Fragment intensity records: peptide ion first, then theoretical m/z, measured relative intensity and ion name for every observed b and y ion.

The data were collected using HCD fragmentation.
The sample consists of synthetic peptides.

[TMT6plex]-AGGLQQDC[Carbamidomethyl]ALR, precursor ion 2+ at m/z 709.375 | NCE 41
175.119  76 [y1]
288.203  7 [y2]
301.207  22 [b1]
358.229  13 [b2]
359.240  10 [y3]
415.250  40 [b3]
502.253  10 [y8^2+]
519.271  100 [y4]
528.334  60 [b4]
634.298  9 [y5]
656.393  42 [b5]
762.356  7 [y6]
784.451  12 [b6]
890.415  7 [y7]
899.478  37 [b7]
1003.499  3 [y8]
1059.509  9 [b8]
1060.520  8 [y9]
1117.542  19 [y10]
1130.546  7 [b9]

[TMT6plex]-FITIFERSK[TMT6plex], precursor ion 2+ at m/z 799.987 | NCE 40
376.276  42 [y1]
377.239  100 [b1]
448.264  3 [y5^2+]
463.308  27 [y2]
490.323  37 [b2]
504.806  2 [y6^2+]
555.329  3 [y7^2+]
568.837  6 [b7^2+]
591.370  46 [b3]
611.871  3 [y8^2+]
612.353  4 [b8^2+]
619.409  23 [y3]
704.454  21 [b4]
748.451  5 [y4]
851.523  13 [b5]
895.520  10 [y5]
980.565  11 [b6]
1008.604  10 [y6]
1109.652  19 [y7]
1136.667  3 [b7]
1222.736  15 [y8]

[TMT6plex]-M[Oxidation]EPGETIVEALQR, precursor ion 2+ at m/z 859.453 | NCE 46
175.119  100 [y1]
303.178  17 [y2]
377.206  13 [b1]
416.262  11 [y3]
487.299  72 [y4]
506.248  13 [b2]
616.341  14 [y5]
660.322  4 [b4]
671.354  2 [y12^2+]
715.410  15 [y6]
789.365  9 [b5]
828.494  18 [y7]
890.413  11 [b6]
929.541  16 [y8]
1003.497  4 [b7]
1058.584  4 [y9]
1115.605  7 [y10]
1212.658  36 [y11]
1341.701  5 [y12]

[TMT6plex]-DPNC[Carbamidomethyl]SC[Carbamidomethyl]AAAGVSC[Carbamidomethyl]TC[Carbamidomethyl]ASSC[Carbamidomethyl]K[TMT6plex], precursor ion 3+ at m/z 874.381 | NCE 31
345.197  21 [b1]
376.276  39 [y1]
536.306  46 [y2]
623.338  48 [y3]
710.370  100 [y4]
716.323  29 [b4]
781.408  62 [y5]
803.356  20 [b5]
941.438  59 [y6]
963.386  38 [b6]
1034.423  50 [b7]
1042.486  62 [y7]
1105.460  76 [b8]
1176.498  70 [b9]
1202.516  46 [y8]
1233.519  83 [b10]
1289.549  92 [y9]
1332.587  58 [b11]
1419.619  21 [b12]
1445.638  29 [y11]

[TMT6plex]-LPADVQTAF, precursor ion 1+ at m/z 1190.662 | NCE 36
166.086  2 [y1]
237.123  2 [y2]
343.254  72 [b1]
440.307  7 [b2]
466.230  2 [y4]
511.344  8 [b3]
626.371  100 [b4]
725.440  14 [b5]
848.415  2 [y8]
853.498  16 [b6]
954.546  5 [b7]
1025.583  1 [b8]

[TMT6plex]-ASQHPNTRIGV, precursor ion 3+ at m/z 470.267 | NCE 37
118.086  2 [y1]
175.108  3 [y2]
301.207  8 [b1]
327.182  8 [b4^2+]
378.722  16 [y7^2+]
388.239  32 [b2]
432.730  2 [b6^2+]
444.293  3 [y4]
447.251  1 [y8^2+]
516.298  100 [b3]
545.341  14 [y5]
561.304  1 [b8^2+]
653.357  17 [b4]
659.383  42 [y6]
756.436  74 [y7]
893.495  2 [y8]

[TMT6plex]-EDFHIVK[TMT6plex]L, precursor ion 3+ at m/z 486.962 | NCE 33
359.213  2 [b1]
379.687  100 [b4^2+]
419.789  7 [y5^2+]
436.229  19 [b5^2+]
474.240  57 [b2]
485.763  5 [b6^2+]
489.360  52 [y2]
493.323  10 [y6^2+]
588.428  80 [y3]
621.308  64 [b3]
701.512  30 [y4]
758.367  22 [b4]